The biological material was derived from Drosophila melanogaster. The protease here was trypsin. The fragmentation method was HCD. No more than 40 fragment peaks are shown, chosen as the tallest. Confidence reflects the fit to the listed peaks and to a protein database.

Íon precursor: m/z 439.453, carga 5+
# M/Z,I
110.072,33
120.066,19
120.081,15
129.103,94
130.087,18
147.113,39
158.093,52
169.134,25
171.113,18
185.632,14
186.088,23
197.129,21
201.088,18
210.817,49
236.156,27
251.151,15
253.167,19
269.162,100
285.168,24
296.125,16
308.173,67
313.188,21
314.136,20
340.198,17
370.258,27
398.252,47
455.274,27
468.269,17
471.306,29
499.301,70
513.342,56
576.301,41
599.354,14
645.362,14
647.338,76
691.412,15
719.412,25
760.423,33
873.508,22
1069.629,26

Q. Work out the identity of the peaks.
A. 147.113 [y1 +K]; 576.301 [y5]; 647.338 [y6 +A]; 760.423 [y7 +L]; 873.508 [y8 +L]; 1069.629 [y10 +PV]; 691.412 [y13^2 +PSK]; 398.252 [b4]; 499.301 [b5 +T]; 129.103 [y1-18]; 130.087 [y1-17]; 253.167 [b2-17]; 340.198 [b7-18^2]; 370.258 [a4]; 471.306 [a5]; 285.168 [RGA internal]; 296.125 [PTD-18 internal]; 313.188 [PSK internal]; 314.136 [PTD internal]

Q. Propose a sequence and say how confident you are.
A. {"LRGATPTDPSKPVLLAGDKEK": 0.99}

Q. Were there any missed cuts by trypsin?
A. 2 skipped, after R2 and K19.

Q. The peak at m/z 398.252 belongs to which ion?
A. The peak at m/z 398.252 belongs to b4, i.e. the first 4 residues (LRGA), charge 1+.

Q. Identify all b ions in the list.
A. b4 and b5.